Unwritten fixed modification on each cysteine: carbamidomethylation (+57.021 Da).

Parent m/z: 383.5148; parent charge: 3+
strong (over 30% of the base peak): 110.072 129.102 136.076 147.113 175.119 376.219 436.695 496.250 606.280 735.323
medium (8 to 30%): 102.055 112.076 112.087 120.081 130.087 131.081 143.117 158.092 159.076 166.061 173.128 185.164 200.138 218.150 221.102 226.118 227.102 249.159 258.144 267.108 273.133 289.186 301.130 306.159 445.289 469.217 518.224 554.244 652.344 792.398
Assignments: 175.119 -> y1 +R | 306.159 -> y2 +M | 469.217 -> y3 +Y | 606.280 -> y4 +H | 735.323 -> y5 +E | 436.695 -> y6++ +H | 518.224 -> y7++ +Y | 158.092 -> y1-NH3 | 249.159 -> a2 | 102.055 -> immonium E | 110.072 -> immonium H | 112.087 -> immonium R-NH3 | 136.076 -> immonium Y
Hits: {"LYHEHYMR": "confident"}
Modifications: none
Elemental formula: C52H73N15O13S
Explained intensity: 42%
Backbone bonds with an ion: 7 of 7
Source protein: LHFPL tetraspan subfamily member 4 protein (Lhfpl4, Q5U4E0)
Protein positions: 10-17
Protein's organism: Mus musculus
Precursor neutral mass: 1147.523 Da
Residues whose order the peaks leave open: none

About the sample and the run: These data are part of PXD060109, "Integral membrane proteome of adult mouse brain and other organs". Derived from Mus musculus. Experimental condition: genotype: wild type; material: forebrain; extract: integral membrane fraction (carbonate-extracted); time: adult. The proteins were cleaved with trypsin.